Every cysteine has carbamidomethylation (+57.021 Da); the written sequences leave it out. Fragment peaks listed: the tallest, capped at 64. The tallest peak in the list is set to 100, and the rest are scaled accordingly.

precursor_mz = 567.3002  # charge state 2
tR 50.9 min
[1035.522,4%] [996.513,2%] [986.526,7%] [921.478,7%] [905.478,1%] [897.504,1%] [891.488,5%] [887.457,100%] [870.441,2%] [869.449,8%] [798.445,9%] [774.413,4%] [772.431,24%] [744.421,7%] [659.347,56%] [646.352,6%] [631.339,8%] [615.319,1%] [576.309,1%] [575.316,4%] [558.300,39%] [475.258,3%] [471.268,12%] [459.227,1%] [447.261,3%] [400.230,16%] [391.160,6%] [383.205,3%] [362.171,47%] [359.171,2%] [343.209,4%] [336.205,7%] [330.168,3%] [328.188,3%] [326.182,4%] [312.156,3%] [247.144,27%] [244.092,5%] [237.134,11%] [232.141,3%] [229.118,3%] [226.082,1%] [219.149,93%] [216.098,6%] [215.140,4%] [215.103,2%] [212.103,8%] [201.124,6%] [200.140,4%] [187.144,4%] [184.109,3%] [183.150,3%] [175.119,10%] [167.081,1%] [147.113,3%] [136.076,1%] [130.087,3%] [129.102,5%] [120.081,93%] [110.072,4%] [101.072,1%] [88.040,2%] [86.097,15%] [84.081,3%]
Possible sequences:
1) FVDLTSAGPAR, probability 0.99
Elemental formula: C50H80N14O16 | Error: -1.6 ppm | Bonds covered: 9 of 10 | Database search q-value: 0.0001 | Measured neutral mass: 1132.586 Da
Peak identities:
m/z 86.097: imm L/I
m/z 88.040: imm D
m/z 120.081: imm F
m/z 175.119: y1
m/z 187.144: internal LT-CO
m/z 201.124: internal DL-CO
m/z 215.103: internal VD
m/z 215.140: internal LT
m/z 216.098: internal SAG
m/z 219.149: a2
m/z 229.118: internal DL
m/z 247.144: b2
m/z 312.156: internal DLT-H2O
m/z 326.182: y3-NH3
m/z 328.188: internal VDL
m/z 330.168: internal DLT
m/z 343.209: y3
m/z 362.171: b3
m/z 383.205: y4-NH3
m/z 400.230: y4
m/z 447.261: a4
m/z 471.268: y5
m/z 475.258: b4
m/z 558.300: y6
m/z 659.347: y7
m/z 772.431: y8
m/z 869.449: y9-H2O
m/z 870.441: b9-H2O
m/z 887.457: y9
m/z 986.526: y10

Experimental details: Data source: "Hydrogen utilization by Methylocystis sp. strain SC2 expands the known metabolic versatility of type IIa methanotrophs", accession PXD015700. The sample material stems from Methylocystis hydrogenophila. Conditions of this sample: strain: SC2; material: cells. The digest was prepared with trypsin. Data were collected on Q Exactive.